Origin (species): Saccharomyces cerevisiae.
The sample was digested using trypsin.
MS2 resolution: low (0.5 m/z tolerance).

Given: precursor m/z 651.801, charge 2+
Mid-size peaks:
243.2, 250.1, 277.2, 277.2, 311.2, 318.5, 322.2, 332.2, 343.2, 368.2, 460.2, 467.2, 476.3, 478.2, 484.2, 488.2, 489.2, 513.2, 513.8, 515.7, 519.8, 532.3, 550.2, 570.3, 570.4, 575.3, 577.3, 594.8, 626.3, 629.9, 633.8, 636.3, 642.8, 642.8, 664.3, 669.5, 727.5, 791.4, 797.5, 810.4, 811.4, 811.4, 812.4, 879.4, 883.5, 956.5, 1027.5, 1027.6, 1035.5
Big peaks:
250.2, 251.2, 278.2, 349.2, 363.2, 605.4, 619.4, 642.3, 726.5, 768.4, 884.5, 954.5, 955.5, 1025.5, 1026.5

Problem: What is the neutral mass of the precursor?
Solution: Computed: 1301.587 Da. Method: (m/z − 1.00728) × 2.

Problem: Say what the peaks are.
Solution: y3 +STR 363.2 | y4 +L 476.3 | y5 +E 605.4 | y6 +Y 768.4 | y7 +D 883.5 | y8 +A 954.5 | y9 +A 1025.5 | y9²⁺ 513.2 | y10²⁺ +Y 594.8 | b2 +NY 278.2 | b3 +A 349.2 | b3-NH3 332.2 | a2 250.2 | precursor-H2O²⁺ 642.8 | y8 13C 955.5 | y9 13C 1026.5

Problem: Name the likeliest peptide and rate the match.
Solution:
  NYAADYELSTR [99%]